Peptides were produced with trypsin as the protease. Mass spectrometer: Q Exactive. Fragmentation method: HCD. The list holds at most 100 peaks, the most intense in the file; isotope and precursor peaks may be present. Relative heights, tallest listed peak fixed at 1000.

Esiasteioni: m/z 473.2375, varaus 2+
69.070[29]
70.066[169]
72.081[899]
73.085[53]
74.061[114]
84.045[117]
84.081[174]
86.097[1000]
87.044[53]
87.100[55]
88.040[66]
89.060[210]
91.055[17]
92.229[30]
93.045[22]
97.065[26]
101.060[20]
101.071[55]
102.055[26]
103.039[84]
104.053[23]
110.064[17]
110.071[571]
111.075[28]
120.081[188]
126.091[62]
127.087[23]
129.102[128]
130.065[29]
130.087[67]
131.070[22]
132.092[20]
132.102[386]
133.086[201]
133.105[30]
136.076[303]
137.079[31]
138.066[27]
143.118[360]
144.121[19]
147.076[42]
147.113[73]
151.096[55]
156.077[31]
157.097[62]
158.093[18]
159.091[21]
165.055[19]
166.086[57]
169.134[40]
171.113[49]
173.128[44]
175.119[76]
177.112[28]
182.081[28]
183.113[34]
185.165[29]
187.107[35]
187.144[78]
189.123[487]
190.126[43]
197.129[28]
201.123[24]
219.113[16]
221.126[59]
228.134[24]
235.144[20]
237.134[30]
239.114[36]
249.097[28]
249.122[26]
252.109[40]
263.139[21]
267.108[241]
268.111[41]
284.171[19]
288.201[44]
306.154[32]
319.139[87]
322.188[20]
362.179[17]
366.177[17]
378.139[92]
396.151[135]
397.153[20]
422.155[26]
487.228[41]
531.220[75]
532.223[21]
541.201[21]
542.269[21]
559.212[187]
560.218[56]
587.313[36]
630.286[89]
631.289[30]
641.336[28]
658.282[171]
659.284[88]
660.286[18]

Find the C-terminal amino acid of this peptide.
Leucine or isoleucine (L/I).

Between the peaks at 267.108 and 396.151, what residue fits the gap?
gap=129.043; residue=glutamate (E); residue mass=129.043

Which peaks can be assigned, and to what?
132.102 is y1, 189.123 is y2, 267.108 is b2, 396.151 is b3, 559.212 is b4, 658.282 is b5, 171.113 is y2-H2O, 249.097 is b2-H2O, 378.139 is b3-H2O, 541.201 is b4-H2O, 239.114 is a2, 531.220 is a4, 630.286 is a5, 129.102 is internal VG-CO, 157.097 is internal VG, 235.144 is internal YV-CO, 263.139 is internal YV, 422.155 is internal EEY, 72.081 is imm. V, 84.045 is imm. E-H2O, 86.097 is imm. L/I, 102.055 is imm. E, 110.071 is imm. H, 136.076 is imm. Y, 73.085 is imm. V 13C, 87.100 is imm. L/I 13C, 111.075 is imm. H 13C, 133.105 is y1 13C, 137.079 is imm. Y 13C, 190.126 is y2 13C, 268.111 is b2 13C, 397.153 is b3 13C, 532.223 is a4 13C, 560.218 is b4 13C, 631.289 is a5 13C, 659.284 is b5 13C, 660.286 is b5 13C2

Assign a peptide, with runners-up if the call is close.
* HEEYVVGL | near certain, 98%

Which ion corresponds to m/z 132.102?
m/z 132.102 is y1: the last residue (L), charge 1+.